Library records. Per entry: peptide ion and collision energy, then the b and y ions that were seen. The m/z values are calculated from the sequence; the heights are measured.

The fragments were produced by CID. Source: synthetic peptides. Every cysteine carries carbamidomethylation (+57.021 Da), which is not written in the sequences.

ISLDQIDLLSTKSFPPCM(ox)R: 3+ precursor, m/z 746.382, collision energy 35
{314.207, 2} "b3"
{338.649, 21} "y5²⁺"
{412.183, 3} "y6²⁺"
{429.234, 6} "b4"
{455.699, 2} "y7²⁺"
{482.185, 2} "y3"
{519.747, 3} "y8²⁺"
{557.293, 5} "b5"
{570.270, 8} "y9²⁺"
{579.238, 9} "y4"
{613.786, 26} "y10²⁺"
{664.377, 7} "b12²⁺"
{670.377, 12} "b6"
{676.291, 57} "y5"
{707.893, 10} "b13²⁺"
{726.871, 14} "y12²⁺"
{781.427, 4} "b14²⁺"
{784.384, 34} "y13²⁺"
{785.404, 7} "b7"
{823.359, 5} "y6"
{829.954, 6} "b15²⁺"
{840.926, 26} "y14²⁺"
{878.480, 3} "b16²⁺"
{898.488, 8} "b8"
{904.955, 30} "y15²⁺"
{910.391, 13} "y7"
{958.495, 3} "b17²⁺"
{962.469, 64} "y16²⁺"
{1011.572, 7} "b9"
{1019.011, 100} "y17²⁺"
{1032.013, 15} "b18²⁺"
{1062.527, 53} "y18²⁺"
{1098.604, 1} "b10"
{1327.747, 2} "b12"
{1414.779, 2} "b13"
{1561.847, 4} "b14"

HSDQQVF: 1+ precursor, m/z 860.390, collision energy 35
{340.125, 3} "b3"
{468.184, 7} "b4"
{521.272, 2} "y4"
{596.242, 28} "b5"
{695.311, 100} "b6"

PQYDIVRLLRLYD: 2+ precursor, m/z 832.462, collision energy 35
{297.108, 2} "y2"
{389.182, 4} "b3"
{410.192, 2} "y3"
{436.735, 1} "b7²⁺"
{474.785, 2} "y7²⁺"
{493.277, 3} "b8²⁺"
{504.209, 14} "b4"
{524.319, 3} "y8²⁺"
{549.819, 2} "b9²⁺"
{566.293, 7} "y4"
{580.861, 59} "y9²⁺"
{617.293, 5} "b5"
{627.870, 39} "b10²⁺"
{638.375, 7} "y10²⁺"
{679.377, 7} "y5"
{684.411, 19} "b11²⁺"
{716.361, 7} "b6"
{719.906, 16} "y11²⁺"
{765.943, 100} "b12²⁺"
{783.936, 11} "y12²⁺"
{792.461, 18} "y6"
{872.462, 10} "b7"
{948.562, 3} "y7"
{985.547, 2} "b8"
{1047.631, 1} "y8"
{1098.631, 9} "b9"
{1160.715, 10} "y9"
{1275.742, 2} "y10"

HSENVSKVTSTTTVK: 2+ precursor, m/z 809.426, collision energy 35
{347.229, 9} "y3"
{448.277, 9} "y4"
{468.184, 13} "b4"
{549.324, 13} "y5"
{567.252, 52} "b5"
{575.838, 9} "y11²⁺"
{632.859, 4} "y12²⁺"
{636.356, 35} "y6"
{654.284, 17} "b6"
{686.839, 9} "b13²⁺"
{697.380, 22} "y13²⁺"
{736.373, 43} "b14²⁺"
{737.404, 61} "y7"
{740.896, 100} "y14²⁺"
{782.379, 70} "b7"
{836.472, 39} "y8"
{881.448, 22} "b8"
{964.567, 30} "y9"
{982.495, 17} "b9"
{1051.599, 83} "y10"
{1069.527, 4} "b10"
{1150.668, 13} "y11"
{1170.575, 13} "b11"
{1264.711, 35} "y12"
{1271.623, 4} "b12"
{1393.753, 26} "y13"
{1471.739, 9} "b14"
{1480.785, 9} "y14"

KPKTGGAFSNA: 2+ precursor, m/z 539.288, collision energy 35
{204.098, 15} "y2"
{226.155, 13} "b2"
{291.130, 3} "y3"
{354.250, 1} "b3"
{426.714, 6} "y9²⁺"
{438.198, 18} "y4"
{455.298, 3} "b4"
{475.241, 35} "y10²⁺"
{494.764, 100} "b10²⁺"
{512.319, 4} "b5"
{569.341, 3} "b6"
{623.278, 3} "y7"
{640.378, 10} "b7"
{724.326, 3} "y8"
{787.446, 25} "b8"
{852.421, 18} "y9"
{874.478, 15} "b9"
{949.474, 20} "y10"

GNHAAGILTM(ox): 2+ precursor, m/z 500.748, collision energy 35
{166.053, 22} "y1"
{267.101, 37} "y2"
{380.168, 75} "b4"
{415.215, 2} "y8²⁺"
{418.225, 5} "b9²⁺"
{451.205, 7} "b5"
{472.237, 100} "y9²⁺"
{493.269, 2} "y4"
{508.226, 1} "b6"
{550.291, 4} "y5"
{621.310, 86} "b7"
{734.394, 45} "b8"
{835.442, 28} "b9"

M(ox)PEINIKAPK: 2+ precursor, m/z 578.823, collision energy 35
{244.166, 28} "y2"
{245.095, 100} "b2"
{315.203, 28} "y3"
{335.716, 8} "y6²⁺"
{374.138, 20} "b3"
{392.258, 8} "y7²⁺"
{443.298, 12} "y4"
{456.779, 24} "y8²⁺"
{457.244, 8} "b8²⁺"
{487.222, 24} "b4"
{505.306, 40} "y9²⁺"
{556.382, 40} "y5"
{601.265, 8} "b5"
{670.425, 28} "y6"
{714.349, 20} "b6"
{783.509, 28} "y7"
{842.444, 16} "b7"
{912.551, 24} "y8"
{913.481, 36} "b8"
{1009.604, 28} "y9"
{1010.534, 16} "b9"

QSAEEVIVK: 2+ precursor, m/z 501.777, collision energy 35
{147.113, 16} "y1"
{216.098, 11} "b2"
{246.181, 58} "y2"
{287.135, 2} "b3"
{358.713, 11} "y6²⁺"
{359.265, 76} "y3"
{394.232, 24} "y7²⁺"
{416.178, 1} "b4"
{458.334, 67} "y4"
{545.220, 2} "b5"
{587.376, 100} "y5"
{644.289, 2} "b6"
{716.419, 29} "y6"
{757.373, 3} "b7"
{787.456, 26} "y7"
{856.441, 7} "b8"
{874.488, 4} "y8"